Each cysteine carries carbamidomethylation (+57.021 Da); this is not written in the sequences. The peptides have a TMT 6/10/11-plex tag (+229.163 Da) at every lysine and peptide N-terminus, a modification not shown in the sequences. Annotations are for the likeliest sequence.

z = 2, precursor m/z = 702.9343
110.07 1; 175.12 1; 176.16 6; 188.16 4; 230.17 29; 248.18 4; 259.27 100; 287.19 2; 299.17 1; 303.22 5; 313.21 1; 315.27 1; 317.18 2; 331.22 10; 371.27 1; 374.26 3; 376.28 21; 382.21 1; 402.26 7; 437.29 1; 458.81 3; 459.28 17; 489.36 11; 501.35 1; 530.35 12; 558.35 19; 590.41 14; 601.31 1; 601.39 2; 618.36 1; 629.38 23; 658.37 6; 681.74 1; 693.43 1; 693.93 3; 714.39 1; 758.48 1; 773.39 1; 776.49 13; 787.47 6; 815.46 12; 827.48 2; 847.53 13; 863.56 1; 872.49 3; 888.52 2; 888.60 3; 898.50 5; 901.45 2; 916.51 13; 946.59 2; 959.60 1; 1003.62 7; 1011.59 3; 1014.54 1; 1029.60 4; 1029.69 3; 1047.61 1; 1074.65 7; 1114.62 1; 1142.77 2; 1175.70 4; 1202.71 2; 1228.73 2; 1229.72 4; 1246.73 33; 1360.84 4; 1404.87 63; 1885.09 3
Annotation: 376.28 [y1]; 489.36 [y2]; 590.41 [y3]; 776.49 [y4]; 847.53 [y5]; 946.59 [y6]; 1003.62 [y7]; 1074.65 [y8]; 331.22 [b1]; 402.26 [b2]; 459.28 [b3]; 558.35 [b4]; 629.38 [b5]; 815.46 [b6]; 916.51 [b7]; 1029.60 [b8]; 758.48 [y4-H2O]; 898.50 [b7-H2O]; 1011.59 [b8-H2O]; 303.22 [a1]; 374.26 [a2]; 530.35 [a4]; 601.39 [a5]; 787.47 [a6]; 888.52 [a7]; 693.93 [p-H2O++]; 1404.87 [p]; 299.17 [internal AGVA]; 230.17 [cleaved tag]
Shortlist:
1) TAGVAWTIK (confidence 0.99)
Share of listed intensity explained: 60%
Backbone bonds with an ion: 8 of 8
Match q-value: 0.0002
Protein match: Pyrophosphatase PpaX (ppaX, Q9JMQ2)
Location: 181-189
Measured neutral mass: 1403.854 Da

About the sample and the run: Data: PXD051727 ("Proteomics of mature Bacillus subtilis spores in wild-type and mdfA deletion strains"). The sample derives from Bacillus subtilis PY79. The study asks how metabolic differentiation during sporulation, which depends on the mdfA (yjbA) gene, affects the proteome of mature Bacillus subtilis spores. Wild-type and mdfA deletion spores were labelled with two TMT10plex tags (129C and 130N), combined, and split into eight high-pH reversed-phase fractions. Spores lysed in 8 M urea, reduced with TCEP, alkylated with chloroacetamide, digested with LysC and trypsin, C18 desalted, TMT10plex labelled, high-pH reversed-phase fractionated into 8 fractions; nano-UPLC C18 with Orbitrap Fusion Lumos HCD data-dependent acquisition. Sample details: strain: PY79; material: mature spores; extract: high pH reversed-phase peptide fraction; fraction: 7. Protein digestion was performed with trypsin.